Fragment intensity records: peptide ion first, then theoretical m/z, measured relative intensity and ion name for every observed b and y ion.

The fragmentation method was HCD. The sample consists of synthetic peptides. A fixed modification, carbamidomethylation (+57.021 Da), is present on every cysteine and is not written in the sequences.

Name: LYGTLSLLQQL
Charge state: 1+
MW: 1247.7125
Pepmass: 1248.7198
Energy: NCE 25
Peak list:
[260.160, 139] y2
[388.219, 314] y3
[435.224, 128] b4
[501.303, 186] y4
[548.308, 128] b5
[614.387, 209] y5
[635.340, 314] b6
[701.419, 325] y6
[748.424, 999] b7
[814.503, 105] y7
[861.508, 837] b8
[972.572, 325] y9
[989.567, 987] b9
[1117.625, 999] b10
[1135.636, 81] y10

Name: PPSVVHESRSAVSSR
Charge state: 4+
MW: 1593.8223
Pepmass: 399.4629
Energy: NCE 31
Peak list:
[175.119, 300] y1
[195.113, 30] b2
[262.151, 60] y2
[282.145, 20] b3
[349.183, 130] y3
[372.523, 230] y10³⁺
[381.213, 140] b4
[405.546, 100] y11³⁺
[416.223, 20] b12³⁺
[425.230, 410] y8²⁺
[438.569, 30] y12³⁺
[448.251, 60] y4
[467.580, 80] y13³⁺
[480.282, 110] b5
[489.752, 579] y9²⁺
[499.930, 230] y14³⁺
[519.289, 60] y5
[558.281, 729] y10²⁺
[606.321, 110] y6
[607.815, 719] y11²⁺
[657.350, 450] y12²⁺
[700.866, 999] y13²⁺

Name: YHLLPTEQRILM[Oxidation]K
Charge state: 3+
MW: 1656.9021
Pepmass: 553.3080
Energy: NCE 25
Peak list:
[147.113, 30] y1
[294.148, 30] y2
[301.130, 689] b2
[402.742, 110] y6²⁺
[414.214, 200] b3
[527.298, 80] b4
[566.313, 609] y9²⁺
[569.804, 10] b9²⁺
[622.855, 350] y10²⁺
[626.346, 20] b10²⁺
[679.397, 999] y11²⁺
[682.888, 40] b11²⁺
[747.927, 30] y12²⁺
[756.406, 40] b12²⁺
[854.441, 20] b7
[1131.619, 30] y9

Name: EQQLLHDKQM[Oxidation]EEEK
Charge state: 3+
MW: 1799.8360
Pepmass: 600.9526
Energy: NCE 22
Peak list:
[258.108, 250] b2
[276.155, 500] y2
[651.803, 500] y10²⁺
[708.345, 500] y11²⁺
[763.351, 500] b12²⁺
[772.375, 999] y12²⁺